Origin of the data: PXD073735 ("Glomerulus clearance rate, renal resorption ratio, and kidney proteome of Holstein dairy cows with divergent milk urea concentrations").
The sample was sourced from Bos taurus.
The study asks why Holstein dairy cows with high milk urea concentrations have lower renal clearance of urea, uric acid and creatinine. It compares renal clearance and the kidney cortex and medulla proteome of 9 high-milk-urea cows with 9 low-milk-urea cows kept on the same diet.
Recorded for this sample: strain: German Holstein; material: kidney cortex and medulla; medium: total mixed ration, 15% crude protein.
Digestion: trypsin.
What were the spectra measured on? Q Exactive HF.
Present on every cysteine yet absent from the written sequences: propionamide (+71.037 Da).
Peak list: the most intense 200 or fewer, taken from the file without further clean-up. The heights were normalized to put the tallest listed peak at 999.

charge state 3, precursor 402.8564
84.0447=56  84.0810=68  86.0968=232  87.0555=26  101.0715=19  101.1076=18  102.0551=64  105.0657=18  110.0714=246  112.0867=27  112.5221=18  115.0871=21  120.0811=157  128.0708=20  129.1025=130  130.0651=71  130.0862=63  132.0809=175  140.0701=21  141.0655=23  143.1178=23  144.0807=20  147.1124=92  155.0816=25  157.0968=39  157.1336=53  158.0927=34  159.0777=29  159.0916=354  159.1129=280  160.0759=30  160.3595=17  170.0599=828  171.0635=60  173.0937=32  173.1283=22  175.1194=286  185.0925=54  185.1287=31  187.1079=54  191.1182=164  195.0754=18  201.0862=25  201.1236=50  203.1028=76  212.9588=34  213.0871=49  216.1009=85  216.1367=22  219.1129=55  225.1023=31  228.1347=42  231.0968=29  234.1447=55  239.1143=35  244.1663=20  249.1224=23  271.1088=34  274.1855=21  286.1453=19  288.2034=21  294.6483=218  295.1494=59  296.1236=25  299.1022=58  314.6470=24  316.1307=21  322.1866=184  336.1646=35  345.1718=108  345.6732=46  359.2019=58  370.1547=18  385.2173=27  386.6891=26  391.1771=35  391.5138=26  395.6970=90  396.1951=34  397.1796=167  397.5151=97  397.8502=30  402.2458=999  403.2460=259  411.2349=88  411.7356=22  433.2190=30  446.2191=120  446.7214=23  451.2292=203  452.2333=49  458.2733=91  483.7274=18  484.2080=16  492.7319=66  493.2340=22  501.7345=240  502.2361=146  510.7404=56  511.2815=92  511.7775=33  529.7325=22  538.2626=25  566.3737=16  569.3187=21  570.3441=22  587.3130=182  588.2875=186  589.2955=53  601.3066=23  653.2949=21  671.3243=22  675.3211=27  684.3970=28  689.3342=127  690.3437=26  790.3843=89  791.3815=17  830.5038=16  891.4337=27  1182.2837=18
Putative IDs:
  WETTTHEFR - 99%
Molecular formula: C54H75N15O17 | Intensity explained: 39% | Cleavages seen: 8 of 8 | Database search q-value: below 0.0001 | Neutral mass: 1205.547 Da | Order taken from the database: none
Matched peaks: 84.04 = imm(E-H2O), 102.06 = imm(E), 110.07 = imm(H), 112.09 = imm(R-NH3), 120.08 = imm(F), 158.09 = y1-NH3, 159.09 = imm(W), 175.12 = y1, 294.65 = y4^2+, 295.15 = y4^2+ isotope, 316.13 = b2, 322.19 = y2, 336.16 = y5-H2O^2+, 345.17 = y5^2+, 345.67 = y5^2+ isotope, 386.69 = y6-H2O^2+, 395.70 = y6^2+, 396.20 = y6^2+ isotope, 397.18 = precursor-NH3^3+, 397.52 = precursor-NH3^3+ isotope, 397.85 = precursor-NH3^3+ 2nd isotope, 433.22 = y3-H2O, 446.22 = y7^2+, 446.72 = y7^2+ isotope, 451.23 = y3, 452.23 = y3 isotope, 501.73 = y8-H2O^2+, 502.24 = y8-H2O^2+ isotope, 510.74 = y8^2+, 588.29 = y4, 589.30 = y4 isotope, 671.32 = y5-H2O, 689.33 = y5, 690.34 = y5 isotope, 790.38 = y6, 791.38 = y6 isotope, 891.43 = y7